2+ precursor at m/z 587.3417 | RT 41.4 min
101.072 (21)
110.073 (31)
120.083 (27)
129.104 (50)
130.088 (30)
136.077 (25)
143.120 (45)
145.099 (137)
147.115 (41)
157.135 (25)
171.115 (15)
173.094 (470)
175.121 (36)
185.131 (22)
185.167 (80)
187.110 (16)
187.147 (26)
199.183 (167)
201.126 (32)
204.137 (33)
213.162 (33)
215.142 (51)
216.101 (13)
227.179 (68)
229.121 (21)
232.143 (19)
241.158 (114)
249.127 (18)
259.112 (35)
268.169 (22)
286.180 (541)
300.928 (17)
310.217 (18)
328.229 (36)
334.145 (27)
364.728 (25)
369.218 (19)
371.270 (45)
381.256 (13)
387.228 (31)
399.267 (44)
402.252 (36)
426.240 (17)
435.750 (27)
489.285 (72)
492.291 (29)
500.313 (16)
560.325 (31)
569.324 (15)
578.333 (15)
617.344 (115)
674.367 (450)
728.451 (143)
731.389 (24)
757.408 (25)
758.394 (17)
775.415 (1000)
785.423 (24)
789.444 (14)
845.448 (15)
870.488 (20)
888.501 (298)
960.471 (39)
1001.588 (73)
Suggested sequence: TALITGGASGLGR, probability 0.99
Modified residues: none | Monoisotopic mass: 1172.6513 Da | Precursor mass error: +14.9 ppm | Backbone bonds with an ion: 10 of 12 | Measured neutral mass: 1172.669 Da
Matched peaks:
m/z 775.415: y9+
m/z 286.180: b3+
m/z 173.094: b2+
m/z 674.367: y8+
m/z 888.501: y10+
m/z 199.183: int(LI-CO)
m/z 145.099: a2+
m/z 617.344: y7+
m/z 1001.588: y11+
m/z 489.285: y5+
m/z 227.179: int(LI)
m/z 215.142: int(IT)
m/z 371.270: a4+
m/z 143.120: int(GL-CO)
m/z 399.267: b4+
m/z 402.252: y4+
m/z 328.229: int(LIT)
m/z 175.121: y1+
m/z 560.325: y6+
m/z 492.291: y11-H2O++
m/z 435.750: y10-H2O++
m/z 187.147: int(IT-CO)
m/z 757.408: y9-H2O+
m/z 157.135: int(AL-CO)
m/z 268.169: b3-H2O+
m/z 185.131: int(AL)
m/z 870.488: y10-H2O+
m/z 232.143: y2+
m/z 310.217: int(LIT-H2O)
m/z 758.394: y9-NH3+
m/z 500.313: b5+
m/z 578.333: prec-H2O++
m/z 171.115: int(GL)
m/z 216.101: int(TGG)
m/z 381.256: b4-H2O+

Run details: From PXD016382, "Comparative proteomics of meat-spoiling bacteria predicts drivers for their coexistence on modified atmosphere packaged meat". Sample details: material: bacterial cells; medium: meat simulation medium; time: exponential growth phase. Proteins were digested with trypsin. The peptide ions were fragmented by HCD; the mass spectrometer was Q Exactive HF-X.